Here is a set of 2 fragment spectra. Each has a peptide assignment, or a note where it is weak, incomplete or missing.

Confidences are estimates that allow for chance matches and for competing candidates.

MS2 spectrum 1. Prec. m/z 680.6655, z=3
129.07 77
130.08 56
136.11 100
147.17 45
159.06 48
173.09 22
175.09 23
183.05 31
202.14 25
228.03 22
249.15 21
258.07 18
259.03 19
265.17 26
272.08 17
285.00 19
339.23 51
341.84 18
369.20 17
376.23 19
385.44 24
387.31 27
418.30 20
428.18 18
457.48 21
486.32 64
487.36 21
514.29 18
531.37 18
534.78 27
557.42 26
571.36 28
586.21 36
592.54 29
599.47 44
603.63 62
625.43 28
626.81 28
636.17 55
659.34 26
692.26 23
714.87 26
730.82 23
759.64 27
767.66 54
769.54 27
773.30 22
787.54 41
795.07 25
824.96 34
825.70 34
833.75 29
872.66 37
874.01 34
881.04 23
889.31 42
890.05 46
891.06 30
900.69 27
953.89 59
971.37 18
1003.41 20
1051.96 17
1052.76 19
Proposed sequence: not identified

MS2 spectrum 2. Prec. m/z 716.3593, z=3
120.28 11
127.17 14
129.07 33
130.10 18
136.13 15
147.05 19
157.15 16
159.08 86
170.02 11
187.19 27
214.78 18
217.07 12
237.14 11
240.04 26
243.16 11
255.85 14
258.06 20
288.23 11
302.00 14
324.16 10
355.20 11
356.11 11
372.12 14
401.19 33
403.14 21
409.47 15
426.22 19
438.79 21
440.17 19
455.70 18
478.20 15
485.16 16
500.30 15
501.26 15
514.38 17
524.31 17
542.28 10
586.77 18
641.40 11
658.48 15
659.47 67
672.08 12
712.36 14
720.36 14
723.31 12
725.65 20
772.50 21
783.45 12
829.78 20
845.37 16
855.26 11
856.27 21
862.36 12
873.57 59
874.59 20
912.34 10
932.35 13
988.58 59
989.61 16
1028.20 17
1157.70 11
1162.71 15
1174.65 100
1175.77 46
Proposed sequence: GDSLDSVEALIKKHEDFDK at M+1
Confidence: 0.65
Alternative assignments: nothing close
Ions assigned: 129.07 (y1-H2O), 147.05 (y1), 524.31 (y4), 355.20 (b4-H2O)

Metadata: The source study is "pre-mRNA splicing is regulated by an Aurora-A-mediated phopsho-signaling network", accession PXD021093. Derived from Homo sapiens. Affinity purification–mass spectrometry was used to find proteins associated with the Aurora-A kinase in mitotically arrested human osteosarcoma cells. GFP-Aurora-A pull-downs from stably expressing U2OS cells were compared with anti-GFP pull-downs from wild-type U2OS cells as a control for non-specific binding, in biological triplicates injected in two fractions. Proteolytic enzyme: trypsin. The instrument used was Orbitrap Fusion. Fragment masses are of low resolution, good to about 0.5 m/z.